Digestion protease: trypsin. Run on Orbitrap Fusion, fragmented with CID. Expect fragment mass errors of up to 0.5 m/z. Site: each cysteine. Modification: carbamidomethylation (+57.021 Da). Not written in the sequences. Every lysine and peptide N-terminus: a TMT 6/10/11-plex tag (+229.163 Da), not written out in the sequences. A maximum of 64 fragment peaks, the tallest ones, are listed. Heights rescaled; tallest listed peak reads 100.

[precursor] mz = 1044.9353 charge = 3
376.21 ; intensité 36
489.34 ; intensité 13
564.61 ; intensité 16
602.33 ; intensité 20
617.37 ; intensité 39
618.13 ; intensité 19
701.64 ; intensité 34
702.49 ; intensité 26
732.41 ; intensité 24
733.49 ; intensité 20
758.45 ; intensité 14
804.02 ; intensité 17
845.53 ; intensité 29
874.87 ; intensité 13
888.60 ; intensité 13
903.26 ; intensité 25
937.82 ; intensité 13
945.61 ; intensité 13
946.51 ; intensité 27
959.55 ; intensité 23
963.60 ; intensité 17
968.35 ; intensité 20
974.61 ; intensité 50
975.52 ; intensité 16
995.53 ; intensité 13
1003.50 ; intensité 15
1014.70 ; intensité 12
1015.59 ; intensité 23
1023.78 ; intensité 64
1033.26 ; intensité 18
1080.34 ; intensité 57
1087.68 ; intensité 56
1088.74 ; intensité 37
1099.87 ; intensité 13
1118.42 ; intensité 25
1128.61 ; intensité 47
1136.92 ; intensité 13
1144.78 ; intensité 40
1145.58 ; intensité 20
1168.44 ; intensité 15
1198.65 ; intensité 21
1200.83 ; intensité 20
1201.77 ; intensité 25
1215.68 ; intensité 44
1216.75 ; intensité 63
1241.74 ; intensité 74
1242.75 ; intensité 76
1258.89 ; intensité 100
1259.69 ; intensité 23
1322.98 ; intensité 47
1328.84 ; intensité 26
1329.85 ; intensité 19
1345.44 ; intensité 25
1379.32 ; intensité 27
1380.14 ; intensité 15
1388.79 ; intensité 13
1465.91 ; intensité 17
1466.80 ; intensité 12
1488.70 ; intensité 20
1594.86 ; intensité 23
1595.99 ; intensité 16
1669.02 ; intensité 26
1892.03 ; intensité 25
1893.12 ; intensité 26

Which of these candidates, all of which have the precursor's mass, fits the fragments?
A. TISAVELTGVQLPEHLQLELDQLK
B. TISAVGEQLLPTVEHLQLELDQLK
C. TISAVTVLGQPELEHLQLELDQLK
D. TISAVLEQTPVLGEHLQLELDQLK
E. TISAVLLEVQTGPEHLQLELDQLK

B

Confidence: 99%
Fragment annotation: y(1) 376.21, y(2) 489.34, y(3) 617.37, y(4) 732.41, y(5) 845.53, y(6) 974.61, y(7) 1087.68, y(8) 1215.68, y(9) 1328.84, y(10) 1465.91, y(11) 1594.86, y(14) 1892.03, y(14)++ 946.51, y(15)++ 1003.50, y(19)++ 1216.75, y(22)++ 1345.44, b(4) 602.33, b(5) 701.64, b(6) 758.45, b(8) 1015.59, b(9) 1128.61, b(10) 1241.74, b(15)++ 903.26, b(16)++ 959.55, b(17)++ 1023.78, b(18)++ 1080.34, b(19)++ 1144.78, b(21)++ 1258.89, b(22)++ 1322.98, b(23)++ 1379.32, y(8)-NH3 1198.65, b(17)-H2O++ 1014.70, y(6) iso1 975.52, y(7) iso1 1088.74, y(9) iso1 1329.85, y(10) iso1 1466.80, y(11) iso1 1595.99, y(14) iso1 1893.12